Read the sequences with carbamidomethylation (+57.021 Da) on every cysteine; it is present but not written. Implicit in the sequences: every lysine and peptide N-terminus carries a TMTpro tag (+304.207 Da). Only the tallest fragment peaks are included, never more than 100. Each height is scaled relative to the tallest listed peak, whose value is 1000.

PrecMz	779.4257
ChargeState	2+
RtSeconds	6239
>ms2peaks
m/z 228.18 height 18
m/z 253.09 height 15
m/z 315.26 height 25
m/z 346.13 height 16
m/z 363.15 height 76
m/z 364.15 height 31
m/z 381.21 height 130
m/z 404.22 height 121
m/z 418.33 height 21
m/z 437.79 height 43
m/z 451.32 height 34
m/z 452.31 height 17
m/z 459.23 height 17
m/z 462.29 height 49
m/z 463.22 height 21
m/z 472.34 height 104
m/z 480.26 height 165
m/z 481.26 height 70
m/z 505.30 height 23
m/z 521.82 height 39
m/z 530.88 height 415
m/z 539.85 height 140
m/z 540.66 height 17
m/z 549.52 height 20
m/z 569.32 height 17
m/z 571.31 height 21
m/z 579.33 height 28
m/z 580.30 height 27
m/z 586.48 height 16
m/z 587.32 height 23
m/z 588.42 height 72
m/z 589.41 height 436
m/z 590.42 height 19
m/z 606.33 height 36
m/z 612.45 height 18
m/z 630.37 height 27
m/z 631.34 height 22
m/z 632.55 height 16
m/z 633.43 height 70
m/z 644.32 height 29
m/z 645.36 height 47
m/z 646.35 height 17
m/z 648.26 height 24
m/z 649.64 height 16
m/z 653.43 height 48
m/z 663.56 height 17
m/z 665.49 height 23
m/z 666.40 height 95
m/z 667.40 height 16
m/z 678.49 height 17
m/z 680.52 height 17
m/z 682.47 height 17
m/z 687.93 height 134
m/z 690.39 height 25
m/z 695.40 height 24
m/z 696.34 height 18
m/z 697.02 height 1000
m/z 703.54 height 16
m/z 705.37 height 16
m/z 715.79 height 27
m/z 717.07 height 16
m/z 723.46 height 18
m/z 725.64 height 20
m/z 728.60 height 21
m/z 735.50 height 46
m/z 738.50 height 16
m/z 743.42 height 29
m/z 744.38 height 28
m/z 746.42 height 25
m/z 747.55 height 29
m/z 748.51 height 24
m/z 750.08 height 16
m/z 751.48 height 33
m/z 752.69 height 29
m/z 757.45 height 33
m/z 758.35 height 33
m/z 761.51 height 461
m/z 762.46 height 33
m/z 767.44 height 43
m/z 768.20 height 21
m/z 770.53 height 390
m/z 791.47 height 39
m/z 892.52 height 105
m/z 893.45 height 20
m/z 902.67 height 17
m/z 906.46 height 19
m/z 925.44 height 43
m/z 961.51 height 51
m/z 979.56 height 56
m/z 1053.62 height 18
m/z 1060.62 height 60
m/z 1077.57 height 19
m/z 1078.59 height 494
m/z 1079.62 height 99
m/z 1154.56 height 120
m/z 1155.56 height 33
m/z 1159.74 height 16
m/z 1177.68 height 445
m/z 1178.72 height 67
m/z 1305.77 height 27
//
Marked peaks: 363.15 (y3-H2O) | 381.21 (y3) | 404.22 (b1) | 462.29 (y4-H2O) | 480.26 (y4) | 481.26 (y4 M+1) | 505.30 (b2) | 579.33 (y5) | 633.43 (b3) | 648.26 (y6-H2O) | 666.40 (y6) | 667.40 (y6 M+1) | 690.39 (b4) | 767.44 (y7) | 770.53 (prec-H2O(2+)) | 791.47 (b5) | 892.52 (b6) | 893.45 (b6 M+1) | 925.44 (y9) | 961.51 (b7-H2O) | 979.56 (b7) | 1060.62 (b8-H2O) | 1078.59 (b8) | 1079.62 (b8 M+1) | 1154.56 (y11) | 1155.56 (y11 M+1) | 1177.68 (b9) | 1178.72 (b9 M+1) | 1305.77 (b10)
Proposed sequence: VTQGTTSVVQSF [confident]
Mass error: -0.1 ppm
Explained intensity: 41%
Backbone bonds with an ion: 10 of 11
Neutral mass: 1556.837 Da
Termini: one end was not made by the enzyme
Stretches of unproven order: S11-F12

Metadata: Organism of origin: Homo sapiens. The study asks which host proteins associate with Zika virus subgenomic flaviviral RNA (sfRNA) during infection. HEK293 cells expressing a BoxB-tagged sfRNA or a control RNA motif together with the BASU biotin ligase were infected with Zika virus or mock-infected, and biotinylated proteins were captured on streptavidin and quantified by isobaric-labelled LC-MS/MS. The proteins underwent trypsin digestion. Tandem mass spectra were obtained on Q Exactive HF by means of CID fragmentation. Fragment masses are of low resolution, good to about 0.5 m/z.